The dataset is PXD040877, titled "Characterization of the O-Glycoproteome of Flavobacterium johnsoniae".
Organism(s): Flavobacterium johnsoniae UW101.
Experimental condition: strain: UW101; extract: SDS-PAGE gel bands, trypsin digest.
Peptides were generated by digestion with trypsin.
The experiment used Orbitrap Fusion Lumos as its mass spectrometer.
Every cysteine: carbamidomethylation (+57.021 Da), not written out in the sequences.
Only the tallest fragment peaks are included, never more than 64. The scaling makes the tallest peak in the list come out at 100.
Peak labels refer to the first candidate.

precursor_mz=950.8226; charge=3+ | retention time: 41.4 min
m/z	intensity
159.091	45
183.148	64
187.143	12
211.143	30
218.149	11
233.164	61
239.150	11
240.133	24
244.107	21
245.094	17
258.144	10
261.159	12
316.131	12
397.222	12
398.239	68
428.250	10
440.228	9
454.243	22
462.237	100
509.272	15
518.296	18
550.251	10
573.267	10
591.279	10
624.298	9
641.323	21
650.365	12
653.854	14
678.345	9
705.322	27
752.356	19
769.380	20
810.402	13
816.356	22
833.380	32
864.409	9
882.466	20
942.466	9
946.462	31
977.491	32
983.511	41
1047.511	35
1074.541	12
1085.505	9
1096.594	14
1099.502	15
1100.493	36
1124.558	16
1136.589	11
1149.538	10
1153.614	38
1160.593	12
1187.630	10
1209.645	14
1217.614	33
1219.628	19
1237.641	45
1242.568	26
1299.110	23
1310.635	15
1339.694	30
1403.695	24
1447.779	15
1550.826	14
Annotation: 159.09 immonium W; 183.15 internal-IP-CO; 211.14 internal-IP; 218.15 y2; 233.16 a2; 240.13 internal-KE-H2O; 244.11 internal-WG; 245.09 internal-PM(+15.99); 258.14 internal-KE; 261.16 b2; 316.13 internal-PM(+15.99)A; 397.22 internal-PIW; 398.24 y4-CH4SO; 428.25 internal-KEGI; 454.24 internal-PIWG; 462.24 y4; 518.30 b4; 550.25 internal-KEYE; 573.27 y5-H2O; 591.28 y5; 641.32 y6-CH4SO; 705.32 y6; 769.38 y7-CH4SO; 810.40 b6; 816.36 y7-NH3; 833.38 y7; 882.47 y8-CH4SO; 946.46 y8; 983.51 y9-CH4SO; 1047.51 y9; 1096.59 y10-CH4SO; 1124.56 b9; 1153.61 y11-CH4SO; 1160.59 y10; 1209.65 a10; 1217.61 y11; 1219.63 b10-H2O; 1237.64 b10; 1339.69 y12-CH4SO; 1403.70 y12; 1447.78 b12
Proposed peptide: FIKEYEKEGIPIWGLTIQNEPM(+15.99)AK
Probability correct: 99%
Also possible: n/a
PTMs: oxidation on M22 | Formula: C132H204N30O38S | Calculated mass: 2849.4674 Da | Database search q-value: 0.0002 | Protein match: Candidate beta-glycosidase Glycoside hydrolase family 30 (Fjoh_1563, A5FJM1) | Position in protein: 215-238 | Taxon: Flavobacterium johnsoniae | Precursor neutral mass: 2849.446 Da | Order not shown by the fragments: F1-I2, K3-E4, Y5-E6, K7-G9, P11-I12, P21-M22, A23-K24